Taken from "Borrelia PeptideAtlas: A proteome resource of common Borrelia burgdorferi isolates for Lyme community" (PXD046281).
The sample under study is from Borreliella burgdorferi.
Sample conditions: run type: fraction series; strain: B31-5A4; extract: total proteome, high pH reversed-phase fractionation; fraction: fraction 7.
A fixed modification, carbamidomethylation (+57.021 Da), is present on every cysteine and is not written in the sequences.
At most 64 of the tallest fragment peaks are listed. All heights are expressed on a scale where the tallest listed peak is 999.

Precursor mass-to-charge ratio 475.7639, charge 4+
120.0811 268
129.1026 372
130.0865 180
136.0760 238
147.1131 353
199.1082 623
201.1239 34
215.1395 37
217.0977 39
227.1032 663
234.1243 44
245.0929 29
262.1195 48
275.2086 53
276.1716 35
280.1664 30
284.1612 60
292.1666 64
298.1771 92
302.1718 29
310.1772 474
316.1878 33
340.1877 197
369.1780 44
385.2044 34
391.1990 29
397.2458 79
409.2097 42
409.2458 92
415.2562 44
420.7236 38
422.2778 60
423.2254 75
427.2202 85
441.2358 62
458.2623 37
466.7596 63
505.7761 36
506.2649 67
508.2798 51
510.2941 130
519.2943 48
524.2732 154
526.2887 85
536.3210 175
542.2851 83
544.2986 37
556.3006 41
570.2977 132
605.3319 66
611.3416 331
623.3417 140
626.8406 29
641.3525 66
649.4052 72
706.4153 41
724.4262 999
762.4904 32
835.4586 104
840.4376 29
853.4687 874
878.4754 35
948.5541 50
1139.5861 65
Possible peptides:
1. S(ph)MAILKLLPELTTVYK | 98%
Chemical formula: C85H147N18O26PS; Calculated mass: 1899.0192 Da; Residues whose order the peaks leave open: S1-P9
Peak identities: 129.1026 -> y1-H2O+, 130.0865 -> y1-NH3+, 136.0760 -> imm(Y), 147.1131 -> y1+, 199.1082 -> internal PE-CO, 201.1239 -> internal TV, 215.1395 -> internal LT, 227.1032 -> internal PE, 284.1612 -> internal TTV-H2O, 292.1666 -> y2-H2O+, 298.1771 -> internal LTT-H2O, 302.1718 -> internal TTV, 310.1772 -> y2+, 316.1878 -> internal LTT, 340.1877 -> internal LPE, 409.2458 -> y3+, 415.2562 -> internal LTTV, 441.2358 -> internal PELT, 466.7596 -> b8-H2O++, 510.2941 -> y4+, 542.2851 -> internal PELTT, 611.3416 -> y5+, 641.3525 -> internal PELTTV, 706.4153 -> y6-H2O+, 724.4262 -> y6+, 835.4586 -> y7-H2O+, 853.4687 -> y7+